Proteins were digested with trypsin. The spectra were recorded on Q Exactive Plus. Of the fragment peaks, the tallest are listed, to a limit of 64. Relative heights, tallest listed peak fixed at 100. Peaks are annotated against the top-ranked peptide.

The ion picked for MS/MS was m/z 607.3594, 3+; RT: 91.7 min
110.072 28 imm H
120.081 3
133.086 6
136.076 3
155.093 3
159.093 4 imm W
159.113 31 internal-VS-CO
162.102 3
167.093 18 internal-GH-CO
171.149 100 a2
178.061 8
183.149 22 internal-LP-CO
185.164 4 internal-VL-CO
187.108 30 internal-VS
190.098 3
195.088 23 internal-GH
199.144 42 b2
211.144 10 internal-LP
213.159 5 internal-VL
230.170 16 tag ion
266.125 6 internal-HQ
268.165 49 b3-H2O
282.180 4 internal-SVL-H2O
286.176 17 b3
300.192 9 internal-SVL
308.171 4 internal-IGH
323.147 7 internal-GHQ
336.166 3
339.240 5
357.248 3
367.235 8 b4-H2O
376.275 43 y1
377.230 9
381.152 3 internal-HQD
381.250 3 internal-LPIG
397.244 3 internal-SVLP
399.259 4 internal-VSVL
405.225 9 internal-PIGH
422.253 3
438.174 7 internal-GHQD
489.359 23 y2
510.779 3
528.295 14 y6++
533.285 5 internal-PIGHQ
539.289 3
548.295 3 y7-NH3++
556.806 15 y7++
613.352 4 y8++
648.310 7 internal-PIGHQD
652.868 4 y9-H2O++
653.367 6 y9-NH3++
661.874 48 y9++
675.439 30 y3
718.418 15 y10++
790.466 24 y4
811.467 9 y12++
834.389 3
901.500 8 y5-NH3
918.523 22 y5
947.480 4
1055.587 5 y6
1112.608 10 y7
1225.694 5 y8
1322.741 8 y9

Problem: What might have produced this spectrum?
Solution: VVSVLPIGHQDWLK(+229.16)
Certainty: confident
Other possibilities: none found

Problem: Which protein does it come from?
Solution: Ig-like domain-containing protein (A0A8C0M9A5), residues 385 to 398; number of other genes with the same peptide: 16.